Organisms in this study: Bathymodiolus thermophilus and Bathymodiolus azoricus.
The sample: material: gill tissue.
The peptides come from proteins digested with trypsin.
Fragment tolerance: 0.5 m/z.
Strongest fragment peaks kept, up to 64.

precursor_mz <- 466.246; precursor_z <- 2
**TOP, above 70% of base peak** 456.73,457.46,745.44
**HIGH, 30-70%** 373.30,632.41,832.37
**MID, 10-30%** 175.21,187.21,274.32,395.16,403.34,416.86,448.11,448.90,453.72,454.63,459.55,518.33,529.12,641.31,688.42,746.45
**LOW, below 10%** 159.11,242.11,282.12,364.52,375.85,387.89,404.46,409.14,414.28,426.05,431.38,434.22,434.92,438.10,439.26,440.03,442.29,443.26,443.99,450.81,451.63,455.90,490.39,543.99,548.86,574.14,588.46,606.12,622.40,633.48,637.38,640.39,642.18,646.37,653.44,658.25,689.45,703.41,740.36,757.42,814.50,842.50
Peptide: VSLNDEVR, 0.99
PTMs: none; Intensity explained: 57%; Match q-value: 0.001; Neutral mass: 930.477 Da; Order taken from the database: none
Ions assigned: 745.44 = y6, 457.46 = p-H2O²⁺, 632.41 = y5, 832.37 = y7, 373.30 = y6²⁺, 518.33 = y4, 403.34 = y3, 274.32 = y2, 187.21 = b2, 416.86 = y7²⁺, 175.21 = y1, 746.45 = y6 isotope, 641.31 = b6-NH3, 282.12 = b3-H2O, 414.28 = b4, 159.11 = a2, 740.36 = b7-NH3, 640.39 = b6-H2O, 814.50 = y7-H2O, 757.42 = b7, 642.18 = b6-NH3 isotope, 633.48 = y5 isotope, 404.46 = y3 isotope